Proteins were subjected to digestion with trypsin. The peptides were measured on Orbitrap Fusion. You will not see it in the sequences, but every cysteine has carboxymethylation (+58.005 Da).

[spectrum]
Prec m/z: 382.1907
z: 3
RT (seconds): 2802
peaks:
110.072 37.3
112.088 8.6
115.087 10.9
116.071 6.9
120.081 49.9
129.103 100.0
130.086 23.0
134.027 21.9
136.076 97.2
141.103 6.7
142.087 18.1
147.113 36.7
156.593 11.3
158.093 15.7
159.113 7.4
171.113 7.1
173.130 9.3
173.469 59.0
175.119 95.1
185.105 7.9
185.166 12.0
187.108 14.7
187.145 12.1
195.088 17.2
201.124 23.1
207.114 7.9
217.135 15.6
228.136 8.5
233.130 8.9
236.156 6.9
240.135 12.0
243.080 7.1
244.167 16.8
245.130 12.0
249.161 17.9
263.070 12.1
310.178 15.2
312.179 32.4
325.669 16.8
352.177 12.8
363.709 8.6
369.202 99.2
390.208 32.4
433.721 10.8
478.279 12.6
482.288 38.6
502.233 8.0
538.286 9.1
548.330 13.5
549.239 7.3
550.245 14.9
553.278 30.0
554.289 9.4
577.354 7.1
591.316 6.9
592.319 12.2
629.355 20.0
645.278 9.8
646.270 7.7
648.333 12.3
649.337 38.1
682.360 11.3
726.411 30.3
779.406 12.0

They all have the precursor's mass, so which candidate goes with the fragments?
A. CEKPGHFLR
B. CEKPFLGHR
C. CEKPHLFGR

Select B (CEKPFLGHR). Matched b and y ion counts: 4 for A, 9 for B and 4 for C.

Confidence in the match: 0.99
Fragment assignments: y1 at 175.119 | y2 at 312.179 | y2++ at 156.593 | y3 at 369.202 | y3++ at 185.105 | y4 at 482.288 | y5 at 629.355 | y6 at 726.411 | y6++ at 363.709 | y1-NH3 at 158.093 | y3-NH3 at 352.177 | y4-NH3++ at 233.130 | b5-H2O at 645.278 | a1 at 134.027 | a2 at 263.070 | immonium H at 110.072 | immonium R-NH3 at 112.088 | immonium F at 120.081